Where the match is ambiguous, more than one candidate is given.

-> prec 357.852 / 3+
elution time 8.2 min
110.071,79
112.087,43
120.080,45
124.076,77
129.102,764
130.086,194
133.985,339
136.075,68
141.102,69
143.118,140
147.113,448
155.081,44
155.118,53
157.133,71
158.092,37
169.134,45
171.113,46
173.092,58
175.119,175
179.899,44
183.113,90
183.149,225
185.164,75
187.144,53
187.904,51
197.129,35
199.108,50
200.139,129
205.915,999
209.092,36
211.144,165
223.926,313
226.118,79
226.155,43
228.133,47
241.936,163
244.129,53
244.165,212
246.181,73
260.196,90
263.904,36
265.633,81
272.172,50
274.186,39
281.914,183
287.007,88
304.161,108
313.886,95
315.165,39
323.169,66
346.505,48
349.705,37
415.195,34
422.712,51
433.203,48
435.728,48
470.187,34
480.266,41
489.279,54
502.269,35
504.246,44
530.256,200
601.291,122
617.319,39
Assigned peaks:
175.119	y1
304.161	y2
433.203	y3
530.256	y4
265.633	y4++
601.291	y5
422.712	y7++
228.133	b2
158.092	y1-NH3
415.195	y3-H2O
200.139	a2
315.165	a3
112.087	immonium R-NH3
Top hit: NIDKAPEER (0.90)
PTMs: none | Formula: C44H74N14O17 | Matched intensity: 15% | Bonds covered: 6 of 8

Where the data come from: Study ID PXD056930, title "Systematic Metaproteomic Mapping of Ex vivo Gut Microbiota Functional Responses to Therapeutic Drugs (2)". The proteins had been digested by trypsin. Instrument and fragmentation method: Orbitrap Exploris 480, HCD.